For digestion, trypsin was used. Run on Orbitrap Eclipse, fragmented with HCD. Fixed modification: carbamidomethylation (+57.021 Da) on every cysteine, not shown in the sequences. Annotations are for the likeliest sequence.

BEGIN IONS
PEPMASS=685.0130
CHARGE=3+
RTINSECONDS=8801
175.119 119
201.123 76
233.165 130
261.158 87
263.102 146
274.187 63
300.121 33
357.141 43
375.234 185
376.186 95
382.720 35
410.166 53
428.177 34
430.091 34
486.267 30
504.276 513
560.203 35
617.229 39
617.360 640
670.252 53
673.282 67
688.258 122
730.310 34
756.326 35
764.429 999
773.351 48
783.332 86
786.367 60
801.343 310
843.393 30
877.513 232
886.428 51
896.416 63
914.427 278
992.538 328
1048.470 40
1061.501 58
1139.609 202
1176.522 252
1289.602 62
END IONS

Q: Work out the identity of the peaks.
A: y1+ = 175.12 | y2+ = 274.19 | y3+ = 375.23 | y4+ = 504.28 | y5+ = 617.36 | y6+ = 764.43 | y6++ = 382.72 | y7+ = 877.51 | y8+ = 992.54 | y9+ = 1139.61 | b5+ = 428.18 | b7+ = 688.26 | b8+ = 801.34 | b9+ = 914.43 | b10+ = 1061.50 | b11+ = 1176.52 | b12+ = 1289.60 | y4-H2O+ = 486.27 | b5-H2O+ = 410.17 | b7-H2O+ = 670.25 | b8-H2O+ = 783.33 | b9-H2O+ = 896.42 | a8+ = 773.35 | a9+ = 886.43 | TV internal = 201.12 | LF-CO internal = 233.17 | LF internal = 261.16 | FD internal = 263.10 | PSD internal = 300.12 | GPSD internal = 357.14 | LFD internal = 376.19 | PSDME internal = 560.20 | PSDMEL internal = 673.28

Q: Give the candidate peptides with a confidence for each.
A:
  AGPSDMELLFDIFLETVR	99%

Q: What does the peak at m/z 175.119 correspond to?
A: The peak at m/z 175.119 comes from y1+, that is, the last residue (R), charge 1+.

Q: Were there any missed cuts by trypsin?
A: Missed cleavages: none.

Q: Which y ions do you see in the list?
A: y1, y2, y3, y4, y5, y6, y7, y8 and y9.

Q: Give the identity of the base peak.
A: At m/z 764.429: y6+, corresponding to the last 6 residues (FLETVR), charge 1+.